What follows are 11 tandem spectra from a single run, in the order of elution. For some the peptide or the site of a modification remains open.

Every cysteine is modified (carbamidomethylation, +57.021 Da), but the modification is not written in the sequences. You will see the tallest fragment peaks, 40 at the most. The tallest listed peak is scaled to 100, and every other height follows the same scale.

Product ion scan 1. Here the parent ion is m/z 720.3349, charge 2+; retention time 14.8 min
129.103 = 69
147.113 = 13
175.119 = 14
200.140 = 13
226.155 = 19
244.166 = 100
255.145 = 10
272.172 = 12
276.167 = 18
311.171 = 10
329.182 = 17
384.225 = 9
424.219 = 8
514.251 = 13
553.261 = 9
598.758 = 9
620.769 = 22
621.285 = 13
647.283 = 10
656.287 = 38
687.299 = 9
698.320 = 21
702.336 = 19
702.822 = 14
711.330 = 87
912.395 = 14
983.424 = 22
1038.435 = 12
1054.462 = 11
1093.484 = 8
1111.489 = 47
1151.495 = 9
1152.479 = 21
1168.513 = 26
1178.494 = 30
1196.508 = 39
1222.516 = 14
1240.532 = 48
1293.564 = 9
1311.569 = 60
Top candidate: KAEGAATEEEGTPK with a sodium ion in place of a proton (+21.982 Da) (unlocalised)
Match probability: 90%
Labelled peaks:
129.103 = 69 [y1-H2O]
147.113 = 13 [y1]
175.119 = 14 [?]
200.140 = 13 [b2]
226.155 = 19 [y2-H2O]
244.166 = 100 [y2]
255.145 = 10 [?]
272.172 = 12 [?]
276.167 = 18 [?]
311.171 = 10 [b3-H2O]
329.182 = 17 [b3]
384.225 = 9 [y4-H2O]
424.219 = 8 [?]
514.251 = 13 [y5-NH3]
553.261 = 9 [?]
598.758 = 9 [b12^2]
620.769 = 22 [y12^2]
621.285 = 13 [?]
647.283 = 10 [b13^2]
656.287 = 38 [y13^2]
687.299 = 9 [?]
698.320 = 21 [?]
702.336 = 19 [?]
702.822 = 14 [?]
711.330 = 87 [precursor-H2O^2]
912.395 = 14 [y8]
983.424 = 22 [y9]
1038.435 = 12 [b10]
1054.462 = 11 [y10]
1093.484 = 8 [y11-H2O]
1111.489 = 47 [y11]
1151.495 = 9 [?]
1152.479 = 21 [?]
1168.513 = 26 [a12]
1178.494 = 30 [b12-H2O]
1196.508 = 39 [b12]
1222.516 = 14 [y12-H2O]
1240.532 = 48 [y12]
1293.564 = 9 [b13]
1311.569 = 60 [y13]

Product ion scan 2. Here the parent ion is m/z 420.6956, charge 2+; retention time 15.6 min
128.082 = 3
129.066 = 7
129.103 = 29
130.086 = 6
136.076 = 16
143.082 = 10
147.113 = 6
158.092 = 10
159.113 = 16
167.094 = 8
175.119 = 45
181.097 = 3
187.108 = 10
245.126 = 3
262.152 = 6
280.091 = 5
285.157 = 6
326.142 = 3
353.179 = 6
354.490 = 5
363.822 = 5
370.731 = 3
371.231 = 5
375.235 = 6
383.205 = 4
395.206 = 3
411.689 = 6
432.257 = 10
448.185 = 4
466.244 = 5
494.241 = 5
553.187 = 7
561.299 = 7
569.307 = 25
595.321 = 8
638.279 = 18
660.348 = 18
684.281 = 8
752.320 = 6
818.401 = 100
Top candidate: AGEEGSIR with a sodium ion in place of a proton (+21.982 Da) (unlocalised)
Match probability: 90%
Labelled peaks:
128.082 = 3 [?]
129.066 = 7 [b2]
129.103 = 29 [?]
130.086 = 6 [?]
136.076 = 16 [?]
143.082 = 10 [?]
147.113 = 6 [?]
158.092 = 10 [y1-NH3]
159.113 = 16 [?]
167.094 = 8 [?]
175.119 = 45 [y1]
181.097 = 3 [?]
187.108 = 10 [?]
245.126 = 3 [?]
262.152 = 6 [?]
280.091 = 5 [b3]
285.157 = 6 [?]
326.142 = 3 [?]
353.179 = 6 [?]
354.490 = 5 [?]
363.822 = 5 [?]
370.731 = 3 [?]
371.231 = 5 [?]
375.235 = 6 [y3]
383.205 = 4 [?]
395.206 = 3 [?]
411.689 = 6 [precursor-H2O^2]
432.257 = 10 [y4]
448.185 = 4 [?]
466.244 = 5 [?]
494.241 = 5 [?]
553.187 = 7 [b6]
561.299 = 7 [y5]
569.307 = 25 [?]
595.321 = 8 [?]
638.279 = 18 [?]
660.348 = 18 [?]
684.281 = 8 [?]
752.320 = 6 [y7-NH3]
818.401 = 100 [?]

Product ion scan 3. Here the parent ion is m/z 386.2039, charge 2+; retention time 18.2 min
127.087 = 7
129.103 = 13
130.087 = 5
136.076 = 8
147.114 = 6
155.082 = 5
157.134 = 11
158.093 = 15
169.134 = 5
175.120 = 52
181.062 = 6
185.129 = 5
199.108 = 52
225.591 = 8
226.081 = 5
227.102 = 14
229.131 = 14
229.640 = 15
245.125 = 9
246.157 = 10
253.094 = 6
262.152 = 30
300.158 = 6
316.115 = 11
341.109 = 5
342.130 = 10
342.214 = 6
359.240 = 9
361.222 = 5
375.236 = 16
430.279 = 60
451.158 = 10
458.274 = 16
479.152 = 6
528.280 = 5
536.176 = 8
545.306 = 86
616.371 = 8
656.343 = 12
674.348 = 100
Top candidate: PEDALAR
Match probability: 99%
Modified residues: none; Theoretical neutral mass: 770.3923 Da
Labelled peaks:
127.087 = 7 [?]
129.103 = 13 [?]
130.087 = 5 [?]
136.076 = 8 [?]
147.114 = 6 [?]
155.082 = 5 [?]
157.134 = 11 [internal AL-CO]
158.093 = 15 [y1-NH3]
169.134 = 5 [?]
175.120 = 52 [y1]
181.062 = 6 [?]
185.129 = 5 [internal AL]
199.108 = 52 [a2]
225.591 = 8 [?]
226.081 = 5 [?]
227.102 = 14 [b2]
229.131 = 14 [y2-NH3]
229.640 = 15 [?]
245.125 = 9 [?]
246.157 = 10 [y2]
253.094 = 6 [?]
262.152 = 30 [?]
300.158 = 6 [internal DAL]
316.115 = 11 [internal EDA]
341.109 = 5 [?]
342.130 = 10 [b3]
342.214 = 6 [y3-NH3]
359.240 = 9 [y3]
361.222 = 5 [?]
375.236 = 16 [?]
430.279 = 60 [y4]
451.158 = 10 [?]
458.274 = 16 [?]
479.152 = 6 [?]
528.280 = 5 [y5-NH3]
536.176 = 8 [?]
545.306 = 86 [y5]
616.371 = 8 [?]
656.343 = 12 [y6-H2O]
674.348 = 100 [y6]

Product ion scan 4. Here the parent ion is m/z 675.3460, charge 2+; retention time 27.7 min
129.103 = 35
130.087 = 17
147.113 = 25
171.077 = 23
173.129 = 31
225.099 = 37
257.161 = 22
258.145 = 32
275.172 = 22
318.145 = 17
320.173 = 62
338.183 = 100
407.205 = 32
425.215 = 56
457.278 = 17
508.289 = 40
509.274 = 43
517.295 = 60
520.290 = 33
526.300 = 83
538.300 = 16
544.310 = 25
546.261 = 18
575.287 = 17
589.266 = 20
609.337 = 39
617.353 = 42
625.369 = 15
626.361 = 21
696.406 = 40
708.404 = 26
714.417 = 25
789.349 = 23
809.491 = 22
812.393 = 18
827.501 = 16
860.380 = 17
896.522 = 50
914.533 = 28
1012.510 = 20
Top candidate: SLHSIAVSS(ph)IQK
Match probability: 75%
Alternatives: SLHSIAVS(ph)SIQK - 25%
Labelled peaks (best match):
129.103 = 35 [y1-H2O]
130.087 = 17 [y1-NH3]
147.113 = 25 [y1]
171.077 = 23 [?]
173.129 = 31 [a2]
225.099 = 37 [internal HS]
257.161 = 22 [y2-H2O]
258.145 = 32 [y2-NH3]
275.172 = 22 [y2]
318.145 = 17 [?]
320.173 = 62 [b3-H2O]
338.183 = 100 [b3]
407.205 = 32 [b4-H2O]
425.215 = 56 [b4]
457.278 = 17 [y4-H3PO4]
508.289 = 40 [?]
509.274 = 43 [?]
517.295 = 60 [?]
520.290 = 33 [b5-H2O]
526.300 = 83 [y10-H3PO4^2]
538.300 = 16 [b5]
544.310 = 25 [y5-H3PO4]
546.261 = 18 [?]
575.287 = 17 [y10^2]
589.266 = 20 [?]
609.337 = 39 [b6]
617.353 = 42 [?]
625.369 = 15 [?]
626.361 = 21 [precursor-H3PO4^2]
696.406 = 40 [?]
708.404 = 26 [b7]
714.417 = 25 [y7-H3PO4]
789.349 = 23 [?]
809.491 = 22 [?]
812.393 = 18 [y7]
827.501 = 16 [y8-H3PO4]
860.380 = 17 [?]
896.522 = 50 [?]
914.533 = 28 [y9-H3PO4]
1012.510 = 20 [y9]

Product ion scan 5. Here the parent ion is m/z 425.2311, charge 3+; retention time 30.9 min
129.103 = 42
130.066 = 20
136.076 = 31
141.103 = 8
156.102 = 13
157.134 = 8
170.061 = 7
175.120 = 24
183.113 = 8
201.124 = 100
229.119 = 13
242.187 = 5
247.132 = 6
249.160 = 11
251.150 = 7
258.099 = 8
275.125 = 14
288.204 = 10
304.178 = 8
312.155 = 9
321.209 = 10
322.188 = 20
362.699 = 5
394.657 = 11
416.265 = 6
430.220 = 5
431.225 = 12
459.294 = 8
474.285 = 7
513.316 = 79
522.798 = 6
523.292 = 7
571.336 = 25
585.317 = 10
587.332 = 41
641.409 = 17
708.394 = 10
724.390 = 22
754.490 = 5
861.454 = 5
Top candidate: DIAIHHP(ox)WIR
Match probability: 55%
Alternatives: DIAIHH(ox)PWIR - 15%
Labelled peaks (best match):
129.103 = 42 [?]
130.066 = 20 [?]
136.076 = 31 [?]
141.103 = 8 [?]
156.102 = 13 [?]
157.134 = 8 [?]
170.061 = 7 [?]
175.120 = 24 [y1]
183.113 = 8 [?]
201.124 = 100 [a2]
229.119 = 13 [b2]
242.187 = 5 [?]
247.132 = 6 [?]
249.160 = 11 [?]
251.150 = 7 [?]
258.099 = 8 [?]
275.125 = 14 [?]
288.204 = 10 [y2]
304.178 = 8 [?]
312.155 = 9 [?]
321.209 = 10 [?]
322.188 = 20 [internal AIH]
362.699 = 5 [y5^2]
394.657 = 11 [?]
416.265 = 6 [?]
430.220 = 5 [?]
431.225 = 12 [y6^2]
459.294 = 8 [?]
474.285 = 7 [y3]
513.316 = 79 [?]
522.798 = 6 [?]
523.292 = 7 [y8^2]
571.336 = 25 [?]
585.317 = 10 [?]
587.332 = 41 [y4]
641.409 = 17 [?]
708.394 = 10 [?]
724.390 = 22 [y5]
754.490 = 5 [?]
861.454 = 5 [y6]

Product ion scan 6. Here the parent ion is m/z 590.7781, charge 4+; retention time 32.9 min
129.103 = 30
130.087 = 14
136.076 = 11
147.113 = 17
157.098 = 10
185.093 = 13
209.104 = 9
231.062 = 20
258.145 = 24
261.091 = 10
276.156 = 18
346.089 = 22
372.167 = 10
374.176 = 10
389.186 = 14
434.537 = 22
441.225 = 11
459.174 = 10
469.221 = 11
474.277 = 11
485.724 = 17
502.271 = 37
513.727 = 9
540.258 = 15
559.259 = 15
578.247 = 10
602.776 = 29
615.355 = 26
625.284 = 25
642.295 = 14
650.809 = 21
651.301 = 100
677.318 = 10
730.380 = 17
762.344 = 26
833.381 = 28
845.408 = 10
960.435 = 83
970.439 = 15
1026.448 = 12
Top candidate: KMEIIDDDVPSFHAHGYQ(deam)EK
Match probability: 95%
Modified residues: deamidation on Q18; Theoretical neutral mass: 2359.0791 Da
Labelled peaks:
129.103 = 30 [y1-H2O]
130.087 = 14 [y1-NH3]
136.076 = 11 [Imm-Y]
147.113 = 17 [y1]
157.098 = 10 [internal PS-CO]
185.093 = 13 [internal PS]
209.104 = 9 [internal HA]
231.062 = 20 [internal DD]
258.145 = 24 [y2-H2O]
261.091 = 10 [internal ME]
276.156 = 18 [y2]
346.089 = 22 [internal DDD]
372.167 = 10 [internal SFH]
374.176 = 10 [internal MEI]
389.186 = 14 [b3]
434.537 = 22 [y11^3]
441.225 = 11 [?]
459.174 = 10 [internal IDDD]
469.221 = 11 [internal PSFH]
474.277 = 11 [a4]
485.724 = 17 [y8^2]
502.271 = 37 [b4]
513.727 = 9 [?]
540.258 = 15 [internal PSFHA]
559.259 = 15 [y9^2]
578.247 = 10 [?]
602.776 = 29 [y10^2]
615.355 = 26 [b5]
625.284 = 25 [y5]
642.295 = 14 [y11-H2O^2]
650.809 = 21 [?]
651.301 = 100 [y11^2]
677.318 = 10 [internal PSFHAH]
730.380 = 17 [b6]
762.344 = 26 [y6]
833.381 = 28 [y7]
845.408 = 10 [b7]
960.435 = 83 [b8]
970.439 = 15 [y8]
1026.448 = 12 [?]

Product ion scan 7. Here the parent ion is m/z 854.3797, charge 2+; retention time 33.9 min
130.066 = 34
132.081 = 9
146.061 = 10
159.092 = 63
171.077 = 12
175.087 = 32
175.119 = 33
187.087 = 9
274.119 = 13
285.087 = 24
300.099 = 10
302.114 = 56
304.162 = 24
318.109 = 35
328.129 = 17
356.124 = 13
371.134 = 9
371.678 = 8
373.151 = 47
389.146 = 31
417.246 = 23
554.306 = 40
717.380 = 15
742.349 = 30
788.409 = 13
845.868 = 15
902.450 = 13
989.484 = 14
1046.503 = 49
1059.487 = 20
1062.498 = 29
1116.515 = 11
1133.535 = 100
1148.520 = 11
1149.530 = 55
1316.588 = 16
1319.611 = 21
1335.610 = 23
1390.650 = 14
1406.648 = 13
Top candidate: WDAW(ox)SGSNAYHIER
Match probability: 75%
Labelled peaks:
130.066 = 34 [?]
132.081 = 9 [?]
146.061 = 10 [?]
159.092 = 63 [Imm-W]
171.077 = 12 [?]
175.087 = 32 [?]
175.119 = 33 [y1]
187.087 = 9 [?]
274.119 = 13 [a2]
285.087 = 24 [?]
300.099 = 10 [?]
302.114 = 56 [b2]
304.162 = 24 [y2]
318.109 = 35 [?]
328.129 = 17 [?]
356.124 = 13 [?]
371.134 = 9 [?]
371.678 = 8 [?]
373.151 = 47 [b3]
389.146 = 31 [internal DAW(ox)]
417.246 = 23 [y3]
554.306 = 40 [y4]
717.380 = 15 [?]
742.349 = 30 [?]
788.409 = 13 [y6]
845.868 = 15 [precursor-NH3^2]
902.450 = 13 [y7]
989.484 = 14 [y8]
1046.503 = 49 [y9]
1059.487 = 20 [?]
1062.498 = 29 [?]
1116.515 = 11 [y10-NH3]
1133.535 = 100 [y10]
1148.520 = 11 [?]
1149.530 = 55 [?]
1316.588 = 16 [?]
1319.611 = 21 [?]
1335.610 = 23 [y11]
1390.650 = 14 [?]
1406.648 = 13 [y12]

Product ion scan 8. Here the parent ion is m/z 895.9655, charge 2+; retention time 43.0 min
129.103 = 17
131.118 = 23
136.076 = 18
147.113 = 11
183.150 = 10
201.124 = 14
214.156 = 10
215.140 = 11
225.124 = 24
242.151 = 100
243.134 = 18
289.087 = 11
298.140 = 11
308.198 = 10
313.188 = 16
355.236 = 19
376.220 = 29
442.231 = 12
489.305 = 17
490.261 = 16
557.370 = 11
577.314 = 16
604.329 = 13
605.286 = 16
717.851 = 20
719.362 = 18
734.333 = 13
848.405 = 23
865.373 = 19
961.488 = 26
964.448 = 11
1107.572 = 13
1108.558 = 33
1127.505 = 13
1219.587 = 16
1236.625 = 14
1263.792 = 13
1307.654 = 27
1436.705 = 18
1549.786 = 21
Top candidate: LQLEAQFLQ(deam)DDISAAK
Match probability: 99%
Modified residues: deamidation on Q9; Theoretical neutral mass: 1789.9098 Da
Labelled peaks:
129.103 = 17 [y1-H2O]
131.118 = 23 [?]
136.076 = 18 [?]
147.113 = 11 [y1]
183.150 = 10 [?]
201.124 = 14 [y2-NH3]
214.156 = 10 [a2]
215.140 = 11 [internal LE-CO]
225.124 = 24 [b2-NH3]
242.151 = 100 [b2]
243.134 = 18 [internal LE]
289.087 = 11 [?]
298.140 = 11 [?]
308.198 = 10 [?]
313.188 = 16 [?]
355.236 = 19 [b3]
376.220 = 29 [y4]
442.231 = 12 [internal QLEA]
489.305 = 17 [y5]
490.261 = 16 [?]
557.370 = 11 [?]
577.314 = 16 [?]
604.329 = 13 [y6]
605.286 = 16 [?]
717.851 = 20 [?]
719.362 = 18 [y7]
734.333 = 13 [?]
848.405 = 23 [y8]
865.373 = 19 [?]
961.488 = 26 [y9]
964.448 = 11 [?]
1107.572 = 13 [?]
1108.558 = 33 [y10]
1127.505 = 13 [?]
1219.587 = 16 [y11-NH3]
1236.625 = 14 [y11]
1263.792 = 13 [?]
1307.654 = 27 [y12]
1436.705 = 18 [y13]
1549.786 = 21 [y14]

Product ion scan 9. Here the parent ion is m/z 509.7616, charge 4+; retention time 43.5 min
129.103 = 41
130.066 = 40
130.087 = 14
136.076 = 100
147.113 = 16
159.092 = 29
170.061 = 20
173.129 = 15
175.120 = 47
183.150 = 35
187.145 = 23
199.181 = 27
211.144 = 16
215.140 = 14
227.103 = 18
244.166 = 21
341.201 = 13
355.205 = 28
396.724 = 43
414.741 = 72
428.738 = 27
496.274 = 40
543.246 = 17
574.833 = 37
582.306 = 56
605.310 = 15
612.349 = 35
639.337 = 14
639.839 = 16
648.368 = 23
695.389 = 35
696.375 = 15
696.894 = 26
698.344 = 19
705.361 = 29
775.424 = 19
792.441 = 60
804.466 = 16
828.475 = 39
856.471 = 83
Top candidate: VPEMAVPDVHLPEVQLPK and a calcium ion in place of two protons (+37.947 Da), position not fixed by the fragments
Match probability: 40%
Labelled peaks:
129.103 = 41 [y1-H2O]
130.066 = 40 [?]
130.087 = 14 [y1-NH3]
136.076 = 100 [?]
147.113 = 16 [y1]
159.092 = 29 [?]
170.061 = 20 [?]
173.129 = 15 [?]
175.120 = 47 [?]
183.150 = 35 [?]
187.145 = 23 [?]
199.181 = 27 [?]
211.144 = 16 [?]
215.140 = 14 [?]
227.103 = 18 [?]
244.166 = 21 [y2]
341.201 = 13 [?]
355.205 = 28 [?]
396.724 = 43 [?]
414.741 = 72 [?]
428.738 = 27 [?]
496.274 = 40 [?]
543.246 = 17 [?]
574.833 = 37 [?]
582.306 = 56 [?]
605.310 = 15 [?]
612.349 = 35 [?]
639.337 = 14 [?]
639.839 = 16 [?]
648.368 = 23 [?]
695.389 = 35 [?]
696.375 = 15 [?]
696.894 = 26 [?]
698.344 = 19 [?]
705.361 = 29 [y12^2]
775.424 = 19 [?]
792.441 = 60 [?]
804.466 = 16 [?]
828.475 = 39 [?]
856.471 = 83 [?]

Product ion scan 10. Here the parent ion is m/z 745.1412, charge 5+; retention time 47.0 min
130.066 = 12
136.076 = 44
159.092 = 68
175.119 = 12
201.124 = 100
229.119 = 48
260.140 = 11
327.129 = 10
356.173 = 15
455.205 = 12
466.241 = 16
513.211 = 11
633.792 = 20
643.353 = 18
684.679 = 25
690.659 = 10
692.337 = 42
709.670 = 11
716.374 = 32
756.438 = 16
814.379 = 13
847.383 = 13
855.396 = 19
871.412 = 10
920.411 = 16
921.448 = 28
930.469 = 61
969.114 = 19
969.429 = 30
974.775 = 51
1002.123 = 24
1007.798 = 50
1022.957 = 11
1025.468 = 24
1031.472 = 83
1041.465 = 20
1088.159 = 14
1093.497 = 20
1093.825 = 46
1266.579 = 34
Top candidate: not identified

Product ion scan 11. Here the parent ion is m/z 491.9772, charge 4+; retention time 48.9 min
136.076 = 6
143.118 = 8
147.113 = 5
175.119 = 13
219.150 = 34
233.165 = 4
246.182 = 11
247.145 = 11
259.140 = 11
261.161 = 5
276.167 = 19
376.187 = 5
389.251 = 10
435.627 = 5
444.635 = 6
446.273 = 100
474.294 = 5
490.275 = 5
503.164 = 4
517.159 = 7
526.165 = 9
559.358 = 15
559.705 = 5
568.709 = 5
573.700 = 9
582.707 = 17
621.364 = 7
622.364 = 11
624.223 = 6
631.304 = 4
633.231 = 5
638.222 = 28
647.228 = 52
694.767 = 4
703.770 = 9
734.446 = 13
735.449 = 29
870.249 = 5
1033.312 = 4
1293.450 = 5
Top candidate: EFEGEEEYLEILGITR with a calcium ion in place of two protons (+37.947 Da) (unlocalised)
Match probability: 40%
Labelled peaks:
136.076 = 6 [Imm-Y]
143.118 = 8 [?]
147.113 = 5 [?]
175.119 = 13 [y1]
219.150 = 34 [?]
233.165 = 4 [?]
246.182 = 11 [?]
247.145 = 11 [?]
259.140 = 11 [y2-NH3]
261.161 = 5 [?]
276.167 = 19 [y2]
376.187 = 5 [?]
389.251 = 10 [y3]
435.627 = 5 [?]
444.635 = 6 [?]
446.273 = 100 [y4]
474.294 = 5 [?]
490.275 = 5 [?]
503.164 = 4 [?]
517.159 = 7 [?]
526.165 = 9 [?]
559.358 = 15 [y5]
559.705 = 5 [?]
568.709 = 5 [?]
573.700 = 9 [?]
582.707 = 17 [?]
621.364 = 7 [?]
622.364 = 11 [?]
624.223 = 6 [?]
631.304 = 4 [?]
633.231 = 5 [?]
638.222 = 28 [?]
647.228 = 52 [?]
694.767 = 4 [?]
703.770 = 9 [?]
734.446 = 13 [?]
735.449 = 29 [?]
870.249 = 5 [b7-H2O]
1033.312 = 4 [b8-H2O]
1293.450 = 5 [b10]

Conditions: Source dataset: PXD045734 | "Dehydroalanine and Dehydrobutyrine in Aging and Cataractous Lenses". The sample material stems from Homo sapiens. Lens regions homogenized and split into water-soluble, urea-soluble and urea-insoluble fractions; reduced, alkylated, trypsin-digested, STAGE-tip cleaned; nanoLC C18 90-min gradient, Q Exactive Plus, data-dependent HCD MS/MS. Sample details: material: lens fiber cells; extract: urea-insoluble fraction. Digested with trypsin. Method used for fragmentation: HCD.